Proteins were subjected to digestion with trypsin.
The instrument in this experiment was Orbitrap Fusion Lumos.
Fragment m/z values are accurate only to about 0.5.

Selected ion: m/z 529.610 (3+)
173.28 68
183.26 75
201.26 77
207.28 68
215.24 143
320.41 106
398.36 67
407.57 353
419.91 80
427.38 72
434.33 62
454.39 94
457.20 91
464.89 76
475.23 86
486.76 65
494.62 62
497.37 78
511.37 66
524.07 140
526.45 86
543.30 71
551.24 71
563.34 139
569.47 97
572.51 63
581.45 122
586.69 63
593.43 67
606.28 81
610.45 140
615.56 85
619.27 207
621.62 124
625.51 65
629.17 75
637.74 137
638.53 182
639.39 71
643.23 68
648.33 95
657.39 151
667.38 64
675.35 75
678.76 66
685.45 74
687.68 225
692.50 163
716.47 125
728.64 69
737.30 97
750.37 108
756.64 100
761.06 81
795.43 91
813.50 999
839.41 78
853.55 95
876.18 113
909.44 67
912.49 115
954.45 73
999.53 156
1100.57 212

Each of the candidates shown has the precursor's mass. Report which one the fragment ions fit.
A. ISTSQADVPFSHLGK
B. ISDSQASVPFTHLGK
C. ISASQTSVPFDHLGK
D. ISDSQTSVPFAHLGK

Answer C: ISASQTSVPFDHLGK. Number of matched b and y ions: 6 for A, 4 for B, 15 for C and 5 for D.

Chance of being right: 99%
Identified fragments: 201.26: b2 | 398.36: y7-H2O 2+ | 407.57: y7 2+ | 427.38: b9-H2O 2+ | 454.39: y4 | 457.20: y8 2+ or y13-H2O 3+ | 569.47: y5 | 657.39: b7-H2O | 675.35: b7 | 692.50: b13 2+ | 716.47: y6 | 737.30: y14 2+ | 795.43: y7-H2O | 813.50: y7 | 912.49: y8 | 999.53: y9 | 1100.57: y10